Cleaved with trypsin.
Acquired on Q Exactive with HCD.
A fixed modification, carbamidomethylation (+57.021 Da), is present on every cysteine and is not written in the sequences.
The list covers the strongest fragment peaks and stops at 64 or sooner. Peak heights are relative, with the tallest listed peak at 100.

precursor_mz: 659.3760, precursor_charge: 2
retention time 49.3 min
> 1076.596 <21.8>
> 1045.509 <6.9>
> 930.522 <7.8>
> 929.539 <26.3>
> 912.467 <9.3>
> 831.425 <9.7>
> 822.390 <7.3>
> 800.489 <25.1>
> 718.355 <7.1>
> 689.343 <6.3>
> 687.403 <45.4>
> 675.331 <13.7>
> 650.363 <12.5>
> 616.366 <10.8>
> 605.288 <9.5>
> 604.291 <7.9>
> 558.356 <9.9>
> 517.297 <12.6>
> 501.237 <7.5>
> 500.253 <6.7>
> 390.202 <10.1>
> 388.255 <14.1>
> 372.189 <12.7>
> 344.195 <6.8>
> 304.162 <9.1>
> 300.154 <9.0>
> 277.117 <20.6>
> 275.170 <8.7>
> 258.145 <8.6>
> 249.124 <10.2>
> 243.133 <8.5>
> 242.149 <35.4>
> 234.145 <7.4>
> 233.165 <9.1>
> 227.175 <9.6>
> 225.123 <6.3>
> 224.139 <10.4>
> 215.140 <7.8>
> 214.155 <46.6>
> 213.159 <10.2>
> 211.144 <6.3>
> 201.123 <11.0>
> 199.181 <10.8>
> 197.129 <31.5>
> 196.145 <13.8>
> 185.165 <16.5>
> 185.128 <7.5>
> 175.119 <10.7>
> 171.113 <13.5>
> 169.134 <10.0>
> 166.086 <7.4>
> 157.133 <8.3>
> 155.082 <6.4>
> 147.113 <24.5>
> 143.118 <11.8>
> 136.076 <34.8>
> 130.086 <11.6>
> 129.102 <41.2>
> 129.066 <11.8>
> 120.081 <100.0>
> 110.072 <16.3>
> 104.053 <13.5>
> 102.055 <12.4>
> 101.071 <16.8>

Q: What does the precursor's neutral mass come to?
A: In daltons, 1316.737, from (m/z − 1.00728) × 2.

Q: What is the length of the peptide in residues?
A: It contains 11 residues.

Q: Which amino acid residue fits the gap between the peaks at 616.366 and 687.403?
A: The spacing of 71.037 matches alanine (A), whose residue mass is 71.037.

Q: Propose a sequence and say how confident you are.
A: QLFELAVELQK
Probability: 99%

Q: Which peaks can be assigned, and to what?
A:
* 101.071 = a1
* 102.055 = Imm-E
* 120.081 = Imm-F
* 129.102 = y1-18
* 130.086 = y1-17
* 143.118 = internal AV-28
* 147.113 = y1
* 157.133 = internal LA-28
* 171.113 = internal AV
* 185.128 = internal LA
* 214.155 = a2
* 215.140 = internal EL-28
* 224.139 = b2-18
* 225.123 = b2-17
* 242.149 = b2
* 243.133 = internal EL
* 249.124 = internal FE-28
* 258.145 = y2-17
* 275.170 = y2
* 277.117 = internal FE
* 300.154 = internal AVE
* 372.189 = b3-17
* 388.255 = y3
* 390.202 = internal LFE
* 500.253 = b4-18
* 501.237 = b4-17
* 517.297 = y4
* 616.366 = y5
* 650.363 = parent-18(2+)
* 687.403 = y6
* 800.489 = y7
* 1076.596 = y9

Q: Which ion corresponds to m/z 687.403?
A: m/z: 687.403 | Ion: y6 | Description: the last 6 residues (AVELQK), charge 1+